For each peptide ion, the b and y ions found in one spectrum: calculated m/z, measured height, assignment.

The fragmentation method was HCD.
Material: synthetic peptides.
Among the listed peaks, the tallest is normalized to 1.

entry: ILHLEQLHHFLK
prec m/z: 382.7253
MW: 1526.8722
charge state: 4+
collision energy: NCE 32
|peak_mz|Relative|annotation|
|:-:|:-:|:-:|
|147.113|0.67|y1|
|227.175|0.06|b2|
|260.197|0.19|y2|
|272.666|0.15|y4++|
|341.195|0.14|y5++|
|364.234|0.35|b3|
|397.737|0.08|y6++|
|407.265|0.18|y3|
|434.575|1.00|y10+++|
|461.263|0.04|b11+++|
|461.767|0.06|y7++|
|472.270|0.35|y11+++|
|544.324|0.35|y4|
|582.830|0.50|y9++|
|634.849|0.09|b10++|
|651.359|0.17|y10++|
|681.383|0.21|y5|
|734.420|0.13|b6|
|794.467|0.11|y6|
|922.526|0.06|y7|
$$$$

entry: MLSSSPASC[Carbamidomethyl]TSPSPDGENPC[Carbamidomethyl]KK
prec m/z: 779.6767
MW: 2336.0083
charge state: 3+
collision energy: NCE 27
|peak_mz|Relative|annotation|
|:-:|:-:|:-:|
|147.113|0.02|y1|
|245.132|0.38|b2|
|332.164|0.10|b3|
|416.703|0.04|y7++|
|506.228|0.04|b5|
|522.743|0.14|y9++|
|532.291|0.07|y4|
|614.785|0.09|y11++|
|646.334|0.04|y5|
|658.301|0.03|y12++|
|708.825|0.02|y13++|
|761.350|0.02|b8|
|788.840|0.04|y14++|
|867.875|0.05|y16++|
|916.401|0.83|y17++|
|959.917|0.19|y18++|
|1003.433|0.20|y19++|
|1044.478|0.10|y9|
|1046.949|1.00|y20++|
|1103.491|0.15|y21++|
|1131.510|0.03|y10|
|1228.563|0.18|y11|
|1315.595|0.06|y12|
|1416.642|0.03|y13|
$$$$

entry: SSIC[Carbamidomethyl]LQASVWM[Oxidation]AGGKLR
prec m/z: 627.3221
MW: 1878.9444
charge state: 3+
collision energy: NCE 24
|peak_mz|Relative|annotation|
|:-:|:-:|:-:|
|175.071|0.08|b2|
|175.119|0.02|y1|
|288.155|0.05|b3|
|288.203|0.01|y2|
|301.193|0.01|y6++|
|374.710|0.01|y7++|
|448.186|0.09|b4|
|467.750|0.04|y8++|
|473.319|0.01|y4|
|517.284|0.02|y9++|
|530.341|0.01|y5|
|560.800|0.13|y10++|
|596.319|0.26|y11++|
|601.378|0.03|y6|
|660.348|0.41|y12++|
|689.329|0.01|b6|
|716.890|0.56|y13++|
|748.413|0.03|y7|
|796.905|1.00|y14++|
|847.398|0.05|b8|
|853.447|0.21|y15++|
|896.964|0.01|y16++|
|934.493|0.04|y8|
|1033.561|0.01|y9|
|1120.593|0.02|y10|
|1191.630|0.02|y11|
|1319.689|0.01|y12|
$$$$

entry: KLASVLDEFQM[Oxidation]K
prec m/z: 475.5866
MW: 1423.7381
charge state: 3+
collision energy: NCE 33
|peak_mz|Relative|annotation|
|:-:|:-:|:-:|
|147.113|0.13|y1|
|242.186|0.06|b2|
|285.141|0.05|y4++|
|294.148|0.30|y2|
|313.223|0.11|b3|
|400.255|0.14|b4|
|422.207|0.11|y3|
|499.324|1.00|b5|
|569.275|0.40|y4|
|612.408|0.12|b6|
|698.318|0.20|y5|
|727.435|0.19|b7|
|813.345|0.35|y6|
|856.477|0.06|b8|
|926.429|0.03|y7|
$$$$

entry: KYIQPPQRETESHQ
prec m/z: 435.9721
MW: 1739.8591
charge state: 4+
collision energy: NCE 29
|peak_mz|Relative|annotation|
|:-:|:-:|:-:|
|147.076|0.09|y1|
|267.158|0.03|b4++|
|284.135|0.05|y2|
|292.166|0.04|b2|
|315.684|0.01|b5++|
|371.167|0.09|y3|
|371.176|0.09|y9+++|
|403.527|0.20|y10+++|
|405.250|0.27|b3|
|443.704|0.03|y7++|
|500.210|0.02|y4|
|507.734|0.15|y8++|
|533.308|0.12|b4|
|556.260|1.00|y9++|
|570.812|0.01|b9++|
|601.258|0.01|y5|
|604.786|0.59|y10++|
|621.336|0.01|b10++|
|630.361|0.01|b5|
|668.816|0.01|y11++|
|730.300|0.01|y6|
|886.401|0.01|y7|
|1111.513|0.01|y9|
$$$$

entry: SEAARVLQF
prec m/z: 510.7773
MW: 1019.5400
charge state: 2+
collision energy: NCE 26
|peak_mz|Relative|annotation|
|:-:|:-:|:-:|
|166.086|0.40|y1|
|217.082|0.73|b2|
|288.119|0.15|b3|
|294.145|0.21|y2|
|307.666|0.03|b6++|
|359.156|0.02|b4|
|364.208|0.08|b7++|
|402.740|0.02|y7++|
|407.229|0.03|y3|
|428.238|0.29|b8++|
|506.297|0.01|y4|
|515.257|0.11|b5|
|614.326|0.18|b6|
|662.398|0.08|y5|
|727.410|0.79|b7|
|733.436|0.21|y6|
|804.473|1.00|y7|
|855.468|0.58|b8|
|933.515|0.01|y8|
$$$$

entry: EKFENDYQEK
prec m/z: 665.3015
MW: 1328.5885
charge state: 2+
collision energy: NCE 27
|peak_mz|Relative|annotation|
|:-:|:-:|:-:|
|147.113|0.13|y1|
|258.145|0.21|b2|
|276.155|0.15|y2|
|404.214|0.10|y3|
|405.213|0.21|b3|
|527.727|0.01|b8++|
|534.256|0.08|b4|
|536.733|0.03|y8++|
|567.277|0.26|y4|
|600.780|0.28|y9++|
|682.304|0.16|y5|
|763.326|0.08|b6|
|796.347|0.33|y6|
|925.390|0.41|y7|
|926.389|0.18|b7|
|1054.448|0.06|b8|
|1072.458|1.00|y8|
|1183.490|0.05|b9|
$$$$

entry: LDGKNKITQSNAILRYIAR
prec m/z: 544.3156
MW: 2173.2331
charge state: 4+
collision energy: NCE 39
|peak_mz|Relative|annotation|
|:-:|:-:|:-:|
|175.119|0.60|y1|
|229.118|0.08|b2|
|246.156|0.04|y2|
|286.140|0.02|b3|
|328.690|0.02|b6++|
|339.706|0.02|y5++|
|359.240|0.03|y3|
|396.248|0.04|y6++|
|414.235|0.01|b4|
|452.790|0.06|y7++|
|488.309|0.15|y8++|
|499.785|0.02|b9++|
|522.303|0.09|y4|
|528.278|0.03|b5|
|545.330|0.13|y9++|
|549.662|0.02|y14+++|
|587.676|0.02|y15+++|
|588.846|0.47|y10++|
|630.374|0.03|y16+++|
|643.702|0.06|b17+++|
|649.381|0.14|y17+++|
|652.875|0.34|y11++|
|656.373|0.08|b6|
|687.724|0.14|y18+++|
|703.399|1.00|y12++|
|759.941|0.51|y13++|
|823.989|0.27|y14++|
|881.010|0.23|y15++|
|1270.675|0.02|b12|
$$$$